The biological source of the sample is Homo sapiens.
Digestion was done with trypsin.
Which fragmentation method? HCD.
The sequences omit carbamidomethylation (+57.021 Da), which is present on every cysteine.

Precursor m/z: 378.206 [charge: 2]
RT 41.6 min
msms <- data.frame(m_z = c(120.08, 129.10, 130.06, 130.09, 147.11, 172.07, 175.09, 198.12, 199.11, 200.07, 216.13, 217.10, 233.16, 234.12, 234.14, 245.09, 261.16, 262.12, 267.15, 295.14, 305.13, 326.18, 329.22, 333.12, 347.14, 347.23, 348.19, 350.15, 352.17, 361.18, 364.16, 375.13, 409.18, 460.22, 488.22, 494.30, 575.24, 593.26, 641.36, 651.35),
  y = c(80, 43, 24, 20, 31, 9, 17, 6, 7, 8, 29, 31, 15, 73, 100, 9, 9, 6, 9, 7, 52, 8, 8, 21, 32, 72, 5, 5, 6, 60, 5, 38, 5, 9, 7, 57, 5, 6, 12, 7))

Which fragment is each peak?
[(147.11, "y1 +K"), (234.14, "y2 +S"), (347.23, "y3 +L"), (494.30, "y4 +F"), (641.36, "y5 +F"), (262.12, "b2 +NF"), (409.18, "b3 +F"), (129.10, "y1-H2O"), (130.09, "y1-NH3"), (216.13, "y2-H2O"), (329.22, "y3-H2O"), (245.09, "b2-NH3"), (234.12, "a2"), (233.16, "int. FL-CO"), (261.16, "int. FL"), (267.15, "int. FF-CO"), (295.14, "int. FF"), (348.19, "int. FLS"), (120.08, "immonium F")]

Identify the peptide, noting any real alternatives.
NFFLSK
Chance of being right: 0.98

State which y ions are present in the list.
y1, y2, y3, y4 and y5.

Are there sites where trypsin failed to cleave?
The peptide contains none.

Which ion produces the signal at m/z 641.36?
The peak at m/z 641.36 is the ion y5, which here means the last 5 residues (FFLSK), charge 1+.